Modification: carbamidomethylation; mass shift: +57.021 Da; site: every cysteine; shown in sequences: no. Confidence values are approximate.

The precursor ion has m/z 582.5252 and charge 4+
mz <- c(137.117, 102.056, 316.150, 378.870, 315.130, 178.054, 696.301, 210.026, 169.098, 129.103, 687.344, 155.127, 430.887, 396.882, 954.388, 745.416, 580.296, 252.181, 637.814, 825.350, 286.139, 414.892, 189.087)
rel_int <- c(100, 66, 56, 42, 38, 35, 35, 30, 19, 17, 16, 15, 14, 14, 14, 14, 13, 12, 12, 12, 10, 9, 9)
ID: K[Label:13C(6)15N(2)]GAGDGSDEEVDGK[Label:13C(6)15N(2)]ADGAEAK[Label:13C(6)15N(2)]PAE (fairly confident, 90%)
PTMs: a heavy SILAC label on K1, a heavy SILAC label on K14 and a heavy SILAC label on K21
Formula: C74[13C]18H147N21[15N]6O42
Calculated mass: 2326.0623 Da
Bonds covered: 6 of 23
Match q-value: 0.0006
From protein: Myosin-9 (MYH9, P35579)
Neutral mass: 2326.072 Da
Peak labels: {"Imm-E": 102.06, "y3": 316.15, "internal ADGA": 315.13, "b8": 696.30, "y14++": 687.34, "b10": 954.39, "y12++": 580.30, "y13++": 637.81, "b9": 825.35}

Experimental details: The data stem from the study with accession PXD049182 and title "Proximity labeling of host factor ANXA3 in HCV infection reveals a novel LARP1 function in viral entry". Sample conditions: organism: Homo sapiens; hepatitis C virus; strain: Huh7.5; material: cell lysate streptavidin pull-down; extract: biotinylated proteins, streptavidin enrichment, in-gel trypsin digest. The digest was prepared with trypsin. Instrument used: Q Exactive. Fragmentation used: HCD.